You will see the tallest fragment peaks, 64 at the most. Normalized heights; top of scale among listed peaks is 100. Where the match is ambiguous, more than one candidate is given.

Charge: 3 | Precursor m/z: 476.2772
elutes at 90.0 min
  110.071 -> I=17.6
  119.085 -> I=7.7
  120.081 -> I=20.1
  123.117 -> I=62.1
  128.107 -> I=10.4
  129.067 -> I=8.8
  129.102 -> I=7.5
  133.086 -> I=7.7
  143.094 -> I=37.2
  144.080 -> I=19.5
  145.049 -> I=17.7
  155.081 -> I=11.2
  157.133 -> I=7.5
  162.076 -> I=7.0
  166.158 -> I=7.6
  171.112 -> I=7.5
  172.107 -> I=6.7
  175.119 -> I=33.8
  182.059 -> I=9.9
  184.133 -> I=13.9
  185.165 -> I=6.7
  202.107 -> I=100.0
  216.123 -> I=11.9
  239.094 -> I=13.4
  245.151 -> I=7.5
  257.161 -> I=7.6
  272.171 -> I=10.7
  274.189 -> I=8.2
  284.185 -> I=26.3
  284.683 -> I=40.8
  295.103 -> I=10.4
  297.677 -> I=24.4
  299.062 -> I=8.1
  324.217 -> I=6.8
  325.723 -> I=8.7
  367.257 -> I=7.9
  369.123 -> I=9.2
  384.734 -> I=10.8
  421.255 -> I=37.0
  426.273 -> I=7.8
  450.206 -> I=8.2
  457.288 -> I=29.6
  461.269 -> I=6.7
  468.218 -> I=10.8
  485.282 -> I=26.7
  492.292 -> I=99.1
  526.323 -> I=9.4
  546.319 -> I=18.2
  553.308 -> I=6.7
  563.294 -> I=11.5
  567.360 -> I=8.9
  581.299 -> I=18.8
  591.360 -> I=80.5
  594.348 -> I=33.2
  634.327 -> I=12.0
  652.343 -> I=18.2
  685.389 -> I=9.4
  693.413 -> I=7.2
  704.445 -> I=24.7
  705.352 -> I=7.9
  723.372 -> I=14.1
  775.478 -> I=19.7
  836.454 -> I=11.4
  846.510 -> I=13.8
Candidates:
#1 AGAGGPGLAALVAFVR: 99%
Precursor mass error: +0.4 ppm; Bonds covered: 10 of 15; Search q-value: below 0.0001; From protein: Methylthioribose-1-phosphate isomerase (Mri1, Q9CQT1); Protein positions: 65-80; Organism: Mus musculus; Neutral mass: 1425.810 Da; Stretches of unproven order: A1-G2, A3-G7
Labelled peaks:
  110.071 -> I=17.6 = unassigned
  119.085 -> I=7.7 = unassigned
  120.081 -> I=20.1 = imm F
  123.117 -> I=62.1 = unassigned
  128.107 -> I=10.4 = unassigned
  129.067 -> I=8.8 = b2
  129.102 -> I=7.5 = unassigned
  133.086 -> I=7.7 = unassigned
  143.094 -> I=37.2 = unassigned
  144.080 -> I=19.5 = unassigned
  145.049 -> I=17.7 = unassigned
  155.081 -> I=11.2 = unassigned
  157.133 -> I=7.5 = unassigned
  162.076 -> I=7.0 = unassigned
  166.158 -> I=7.6 = unassigned
  171.112 -> I=7.5 = unassigned
  172.107 -> I=6.7 = a3
  175.119 -> I=33.8 = y1
  182.059 -> I=9.9 = unassigned
  184.133 -> I=13.9 = unassigned
  185.165 -> I=6.7 = unassigned
  202.107 -> I=100.0 = unassigned
  216.123 -> I=11.9 = unassigned
  239.094 -> I=13.4 = unassigned
  245.151 -> I=7.5 = unassigned
  257.161 -> I=7.6 = y2-NH3
  272.171 -> I=10.7 = unassigned
  274.189 -> I=8.2 = y2
  284.185 -> I=26.3 = unassigned
  284.683 -> I=40.8 = unassigned
  295.103 -> I=10.4 = unassigned
  297.677 -> I=24.4 = unassigned
  299.062 -> I=8.1 = unassigned
  324.217 -> I=6.8 = unassigned
  325.723 -> I=8.7 = unassigned
  367.257 -> I=7.9 = unassigned
  369.123 -> I=9.2 = unassigned
  384.734 -> I=10.8 = unassigned
  421.255 -> I=37.0 = y3
  426.273 -> I=7.8 = unassigned
  450.206 -> I=8.2 = b7-H2O
  457.288 -> I=29.6 = unassigned
  461.269 -> I=6.7 = unassigned
  468.218 -> I=10.8 = b7
  485.282 -> I=26.7 = unassigned
  492.292 -> I=99.1 = y4
  526.323 -> I=9.4 = unassigned
  546.319 -> I=18.2 = unassigned
  553.308 -> I=6.7 = a8
  563.294 -> I=11.5 = b8-H2O
  567.360 -> I=8.9 = unassigned
  581.299 -> I=18.8 = b8
  591.360 -> I=80.5 = y5
  594.348 -> I=33.2 = unassigned
  634.327 -> I=12.0 = b9-H2O
  652.343 -> I=18.2 = b9
  685.389 -> I=9.4 = unassigned
  693.413 -> I=7.2 = unassigned
  704.445 -> I=24.7 = y6
  705.352 -> I=7.9 = unassigned
  723.372 -> I=14.1 = b10
  775.478 -> I=19.7 = y7
  836.454 -> I=11.4 = b11
  846.510 -> I=13.8 = y8

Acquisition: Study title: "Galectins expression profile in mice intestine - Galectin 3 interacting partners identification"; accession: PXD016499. Derived from Mus musculus. Experimental condition: strain: C57BL/6; material: jejunum enterocytes. Proteins were subjected to digestion with trypsin. MS2 fragmentation method: HCD.